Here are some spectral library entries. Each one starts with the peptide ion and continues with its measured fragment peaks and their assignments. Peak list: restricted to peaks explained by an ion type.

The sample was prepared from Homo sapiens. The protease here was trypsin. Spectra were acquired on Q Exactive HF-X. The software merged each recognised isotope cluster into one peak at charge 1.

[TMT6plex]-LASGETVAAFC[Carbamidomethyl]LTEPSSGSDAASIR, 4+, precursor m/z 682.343
102.055 124 imm E
120.081 644 imm F
133.043 187 imm C(cam)
175.119 239 y1
230.170 999 cleaved tag
343.254 107 b1
375.235 102 y3
414.291 106 b2
446.272 130 y4
473.328 102 a3
501.323 126 b3
517.309 485 y5
558.345 195 b4
632.337 121 y6
687.387 529 b5
770.424 756 b6-H2O
776.388 160 y8
788.435 862 b6
863.422 318 y9
869.493 368 b7-H2O
887.504 321 b7
950.453 275 y10
958.540 514 b8
1029.493 148 y11-H2O
1029.577 277 b9
1047.506 778 y11
1277.594 107 y13
Chance of being right: 0.99

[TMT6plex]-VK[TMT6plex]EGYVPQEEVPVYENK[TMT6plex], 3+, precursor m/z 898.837
136.076 34 imm Y
169.133 140 int. VP-CO
197.128 108 int. VP
198.124 28 int. PQ-CO
226.118 167 int. PQ
230.170 272 cleaved tag
241.081 18 int. EE-H2O
259.093 18 int. EE
293.113 22 int. YE
301.243 17 a1
329.238 22 b1
355.161 155 int. PQE
358.161 19 int. EEV
360.191 29 int. YVP
376.276 102 y1
484.204 222 int. PQEE
489.235 20 int. PVYE
490.319 203 y2
583.272 51 int. PQEEV
619.362 158 y3
686.498 27 b2
782.425 350 y4
815.539 80 b3
872.560 129 b4
881.494 102 y5
960.536 17 y6-H2O
961.521 36 y6-NH3
978.546 995 y6
1007.629 403 a5
1035.624 816 b5
1077.617 58 y7
1106.698 343 a6
1134.693 999 b6
1206.656 35 y8
1231.746 32 b7
1331.809 53 a8
1335.698 31 y9
1359.803 210 b8
1460.853 63 a9
1488.847 308 b9
1560.808 60 y11
1589.895 111 a10
1617.889 548 b10
1688.961 43 a11
1716.957 87 b11
Chance of being right: 0.99

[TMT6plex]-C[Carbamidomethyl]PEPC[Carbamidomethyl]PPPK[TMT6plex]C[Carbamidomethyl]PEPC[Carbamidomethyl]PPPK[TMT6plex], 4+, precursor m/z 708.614
133.043 50 imm C(cam)
167.118 48 int. PP-CO
195.113 61 int. PP
227.103 52 int. PE
230.096 228 int. PC[Carbamidomethyl]-CO
230.170 233 cleaved tag
258.090 187 int. PC[Carbamidomethyl]
362.206 87 a1
376.275 260 y1
387.133 33 int. EPC[Carbamidomethyl]
390.201 397 b1
473.329 428 y2
570.382 697 y3
588.303 133 a3
616.297 788 b3
667.435 999 y4
713.349 41 b4
809.454 54 int. PPPK[TMT6plex]C[Carbamidomethyl]
841.446 91 int. PK[TMT6plex]C[Carbamidomethyl]PE
845.385 176 a5
873.380 309 b5
924.519 75 y6
938.497 185 int. PPK[TMT6plex]C[Carbamidomethyl]PE
1035.550 270 y7-H2O
1292.632 122 y9-H2O
1764.954 175 y11
1862.011 183 y12
1959.062 285 y13
Chance of being right: 0.99

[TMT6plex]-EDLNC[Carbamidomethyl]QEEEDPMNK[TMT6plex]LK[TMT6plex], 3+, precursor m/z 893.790
102.055 12 imm E
133.043 15 imm C(cam)
230.170 206 cleaved tag
331.217 25 a1
359.213 48 b1
376.276 100 y1
474.240 152 b2
489.360 53 y2
587.324 52 b3
673.372 12 a4
700.403 13 int. PMNK[TMT6plex]
701.367 83 b4
813.484 17 int. PMNK[TMT6plex]L
833.402 24 a5
837.438 19 y10-NH3 2+
846.617 32 y3
861.396 38 b5
943.635 11 y4-NH3
960.661 62 y4
989.455 38 b6
1091.701 27 y5
1118.499 51 b7
1171.730 17 y6-NH3
1188.754 999 y6
1247.539 30 b8
1303.781 43 y7
1376.583 26 b9
1432.826 19 y8
1474.586 27 b10-NH3
1491.609 216 b10
1561.864 19 y9
1690.909 11 y10
2163.006 12 a14
2191.006 18 b14
2206.128 24 y14
2679.356 467 prec
Chance of being right: 0.99